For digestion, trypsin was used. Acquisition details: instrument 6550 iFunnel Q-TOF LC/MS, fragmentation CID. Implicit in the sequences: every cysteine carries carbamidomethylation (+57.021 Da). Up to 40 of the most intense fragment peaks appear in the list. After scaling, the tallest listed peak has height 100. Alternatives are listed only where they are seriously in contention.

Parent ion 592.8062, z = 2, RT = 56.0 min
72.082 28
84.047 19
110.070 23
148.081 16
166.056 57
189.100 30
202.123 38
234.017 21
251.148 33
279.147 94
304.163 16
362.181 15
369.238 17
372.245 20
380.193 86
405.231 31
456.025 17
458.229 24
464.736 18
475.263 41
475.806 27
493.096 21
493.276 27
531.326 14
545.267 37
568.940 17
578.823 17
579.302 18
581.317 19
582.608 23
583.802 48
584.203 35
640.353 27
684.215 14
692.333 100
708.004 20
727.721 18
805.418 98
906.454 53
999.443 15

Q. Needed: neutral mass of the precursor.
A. (m/z − 1.00728) × 2 = 1183.598 Da.

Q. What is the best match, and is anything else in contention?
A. IHEIMEKER
Assignment confidence: high
Runners-up: none close

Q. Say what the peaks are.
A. 692.333 [y(5)+]; 805.418 [y(6)+]; 380.193 [b(3)+]; 583.802 [precursor-H2O++]; 475.263 [b(4)-H2O+]; 251.148 [b(2)+]; 493.276 [b(4)+]; 110.070 [imm. H]; 304.163 [y(2)+]; 362.181 [b(3)-H2O+]